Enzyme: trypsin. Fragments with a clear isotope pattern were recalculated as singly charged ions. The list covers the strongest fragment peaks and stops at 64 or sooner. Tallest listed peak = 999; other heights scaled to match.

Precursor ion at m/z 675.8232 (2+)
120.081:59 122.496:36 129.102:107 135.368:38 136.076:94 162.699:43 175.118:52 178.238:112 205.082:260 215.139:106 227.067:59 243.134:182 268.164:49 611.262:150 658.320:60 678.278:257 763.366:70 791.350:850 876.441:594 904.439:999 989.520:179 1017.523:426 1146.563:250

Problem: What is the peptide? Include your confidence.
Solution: REMTC[Carbamidomethyl]LILEDA
How sure: 99%
Lower-ranked matches: none

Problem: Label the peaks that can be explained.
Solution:
ion	m/z
b7	904.439
b6	791.350
a7	876.441
b8	1017.523
y2	205.082
b9	1146.563
LE internal	243.134
LE-CO internal	215.139

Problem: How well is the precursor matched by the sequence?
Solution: Using the theoretical m/z of 675.8232, one obtains an error of -0.1 ppm.

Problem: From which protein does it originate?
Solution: Nudix hydrolase 8-like (LOC113492174, A0A7E5VAM1, Trichoplusia ni), residues 250 to 260.